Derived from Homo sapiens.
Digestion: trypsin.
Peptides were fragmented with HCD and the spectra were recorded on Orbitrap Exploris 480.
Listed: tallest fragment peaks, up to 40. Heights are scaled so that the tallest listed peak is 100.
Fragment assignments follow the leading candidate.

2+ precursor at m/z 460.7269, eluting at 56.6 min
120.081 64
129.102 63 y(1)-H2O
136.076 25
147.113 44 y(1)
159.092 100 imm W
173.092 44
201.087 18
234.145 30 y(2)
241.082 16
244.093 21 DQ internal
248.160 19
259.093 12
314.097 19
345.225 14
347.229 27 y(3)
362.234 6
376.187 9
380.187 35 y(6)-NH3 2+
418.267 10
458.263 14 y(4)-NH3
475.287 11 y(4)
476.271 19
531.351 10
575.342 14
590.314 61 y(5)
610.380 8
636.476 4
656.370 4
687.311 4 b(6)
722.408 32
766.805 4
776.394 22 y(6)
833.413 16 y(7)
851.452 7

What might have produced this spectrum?
SGWDQLSK
Conf.: 99%

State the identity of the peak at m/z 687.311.
m/z 687.311 is labelled b(6), which refers to the first 6 residues (SGWDQL), charge 1+.

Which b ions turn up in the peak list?
b6.

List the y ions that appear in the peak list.
y1, y2, y3, y4, y5, y6 and y7.

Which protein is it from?
RNA-binding motif, single-stranded-interacting protein 1 (RBMS1, P29558), residues 54 to 61.